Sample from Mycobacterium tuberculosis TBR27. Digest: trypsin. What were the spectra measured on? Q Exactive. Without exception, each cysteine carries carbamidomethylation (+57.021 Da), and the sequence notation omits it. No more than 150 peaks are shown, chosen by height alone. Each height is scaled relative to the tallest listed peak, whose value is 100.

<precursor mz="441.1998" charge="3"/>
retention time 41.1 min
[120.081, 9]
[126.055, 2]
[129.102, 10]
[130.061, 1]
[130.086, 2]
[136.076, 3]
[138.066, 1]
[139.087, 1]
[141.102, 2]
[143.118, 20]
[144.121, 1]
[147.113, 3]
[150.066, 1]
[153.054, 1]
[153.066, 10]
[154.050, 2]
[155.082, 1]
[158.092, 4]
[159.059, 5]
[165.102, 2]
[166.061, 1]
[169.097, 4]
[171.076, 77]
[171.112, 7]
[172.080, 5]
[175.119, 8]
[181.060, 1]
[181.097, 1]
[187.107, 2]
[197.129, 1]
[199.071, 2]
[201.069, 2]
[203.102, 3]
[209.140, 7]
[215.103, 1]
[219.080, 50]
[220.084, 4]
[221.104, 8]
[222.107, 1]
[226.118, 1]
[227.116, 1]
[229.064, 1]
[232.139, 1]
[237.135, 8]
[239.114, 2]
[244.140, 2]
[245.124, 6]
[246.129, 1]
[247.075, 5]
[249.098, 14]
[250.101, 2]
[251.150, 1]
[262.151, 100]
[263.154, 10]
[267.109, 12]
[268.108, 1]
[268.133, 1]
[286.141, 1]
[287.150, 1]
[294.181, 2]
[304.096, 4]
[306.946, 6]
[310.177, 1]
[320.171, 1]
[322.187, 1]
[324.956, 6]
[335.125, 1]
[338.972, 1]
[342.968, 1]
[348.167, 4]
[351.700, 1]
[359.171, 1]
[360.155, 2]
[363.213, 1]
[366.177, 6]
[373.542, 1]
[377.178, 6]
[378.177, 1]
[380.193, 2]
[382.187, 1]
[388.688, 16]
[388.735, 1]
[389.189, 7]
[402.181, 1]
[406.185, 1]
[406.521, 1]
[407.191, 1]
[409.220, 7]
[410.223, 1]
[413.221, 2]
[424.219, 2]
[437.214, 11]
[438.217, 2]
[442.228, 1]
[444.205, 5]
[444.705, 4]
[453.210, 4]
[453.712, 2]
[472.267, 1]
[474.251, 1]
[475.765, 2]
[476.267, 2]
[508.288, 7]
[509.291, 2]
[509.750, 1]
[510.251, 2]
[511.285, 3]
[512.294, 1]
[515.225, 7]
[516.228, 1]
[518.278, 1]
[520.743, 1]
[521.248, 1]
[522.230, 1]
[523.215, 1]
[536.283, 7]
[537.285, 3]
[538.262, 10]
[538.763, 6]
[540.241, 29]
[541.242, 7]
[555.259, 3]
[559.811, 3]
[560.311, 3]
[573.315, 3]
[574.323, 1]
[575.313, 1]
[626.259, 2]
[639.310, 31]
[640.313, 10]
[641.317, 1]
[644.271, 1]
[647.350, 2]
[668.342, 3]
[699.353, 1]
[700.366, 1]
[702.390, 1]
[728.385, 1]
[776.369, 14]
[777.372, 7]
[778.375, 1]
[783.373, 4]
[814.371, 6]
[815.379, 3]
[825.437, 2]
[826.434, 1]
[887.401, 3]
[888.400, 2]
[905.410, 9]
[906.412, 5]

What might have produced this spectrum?
* DMGIEHVYDSR, probability 0.99

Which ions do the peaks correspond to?
262.151 is y2, 219.080 is a2, 639.310 is y5, 540.241 is y4, 143.118 is internal GI-CO, 388.688 is y6++, 776.369 is y6, 249.098 is internal EH-H2O, 267.109 is internal EH, 437.214 is internal GIEH, 263.154 is y2 13C, 640.313 is y5 13C, 538.262 is y9++, 905.410 is y7, 237.135 is internal HV, 175.119 is y1, 171.112 is internal GI, 209.140 is internal HV-CO, 541.242 is y4 13C, 515.225 is internal HVYD, 777.372 is y6 13C, 389.189 is y6++ 13C, 377.178 is y3, 538.763 is y9++ 13C, 366.177 is internal EHV, 245.124 is y2-NH3, 247.075 is b2, 906.412 is y7 13C, 444.205 is y7-H2O++, 220.084 is a2 13C, 453.210 is y7++, 304.096 is b3, 158.092 is y1-NH3, 348.167 is internal EHV-H2O, 444.705 is y7-H2O++ 13C, 887.401 is y7-H2O, 136.076 is immonium Y, 360.155 is y3-NH3, 888.400 is y7-H2O 13C, 438.217 is internal GIEH 13C, 244.140 is y2-H2O, 380.193 is internal IEH, 453.712 is y7++ 13C, 250.101 is internal EH-H2O 13C, 239.114 is internal EH-CO, 144.121 is internal GI-CO 13C, 523.215 is y4-NH3, 778.375 is y6 13C2, 516.228 is internal HVYD 13C, 509.750 is y8++, 268.108 is internal EH 13C, 229.064 is b2-H2O, 359.171 is y3-H2O, 378.177 is y3 13C, 641.317 is y5 13C2, 246.129 is y2-NH3 13C, 522.230 is y4-H2O